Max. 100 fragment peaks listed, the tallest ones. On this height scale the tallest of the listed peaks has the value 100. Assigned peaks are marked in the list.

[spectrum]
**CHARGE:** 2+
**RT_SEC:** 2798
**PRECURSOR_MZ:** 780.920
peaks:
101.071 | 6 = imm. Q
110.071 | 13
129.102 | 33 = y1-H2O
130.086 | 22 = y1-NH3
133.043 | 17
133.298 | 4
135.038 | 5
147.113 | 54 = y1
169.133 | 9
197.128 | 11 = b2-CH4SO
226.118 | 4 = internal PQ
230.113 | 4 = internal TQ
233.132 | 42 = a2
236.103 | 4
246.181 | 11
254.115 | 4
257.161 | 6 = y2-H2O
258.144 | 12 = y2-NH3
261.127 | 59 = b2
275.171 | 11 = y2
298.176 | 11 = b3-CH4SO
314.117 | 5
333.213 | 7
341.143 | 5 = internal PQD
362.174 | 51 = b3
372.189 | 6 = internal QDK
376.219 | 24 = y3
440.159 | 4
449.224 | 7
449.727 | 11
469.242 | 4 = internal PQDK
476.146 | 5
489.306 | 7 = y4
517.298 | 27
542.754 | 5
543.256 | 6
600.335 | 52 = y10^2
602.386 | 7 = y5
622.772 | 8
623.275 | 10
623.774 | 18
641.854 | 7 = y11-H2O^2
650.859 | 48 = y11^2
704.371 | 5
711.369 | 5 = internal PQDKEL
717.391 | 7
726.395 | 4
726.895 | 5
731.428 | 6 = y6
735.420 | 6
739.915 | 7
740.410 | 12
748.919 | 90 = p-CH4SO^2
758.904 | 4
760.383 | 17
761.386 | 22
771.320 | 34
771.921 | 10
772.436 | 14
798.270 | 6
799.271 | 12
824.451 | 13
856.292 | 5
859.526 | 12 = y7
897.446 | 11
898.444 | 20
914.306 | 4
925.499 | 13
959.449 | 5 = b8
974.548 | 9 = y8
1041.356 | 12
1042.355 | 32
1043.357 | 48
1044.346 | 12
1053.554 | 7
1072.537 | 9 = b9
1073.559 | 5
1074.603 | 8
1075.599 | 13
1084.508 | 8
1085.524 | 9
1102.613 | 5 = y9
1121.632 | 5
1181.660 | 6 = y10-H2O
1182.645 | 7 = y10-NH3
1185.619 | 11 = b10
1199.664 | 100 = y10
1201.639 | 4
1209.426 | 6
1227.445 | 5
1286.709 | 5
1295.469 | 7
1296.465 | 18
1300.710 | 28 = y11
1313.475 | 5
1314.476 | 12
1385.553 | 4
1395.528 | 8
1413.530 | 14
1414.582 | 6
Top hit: M[Oxidation]ITPQDKELLTQK (prob. 99%)
Modified residues: oxidation on M1
Intensity explained: 54%
Bonds covered: 11 of 12
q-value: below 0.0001
Residues the ladder does not order: M1-I2

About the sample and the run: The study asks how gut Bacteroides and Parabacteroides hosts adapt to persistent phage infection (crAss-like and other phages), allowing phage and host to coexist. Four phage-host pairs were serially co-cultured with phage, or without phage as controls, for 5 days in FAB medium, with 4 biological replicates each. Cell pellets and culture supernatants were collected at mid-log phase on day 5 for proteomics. The protease used was trypsin. Instrument = Orbitrap Exploris 480; fragmentation = HCD.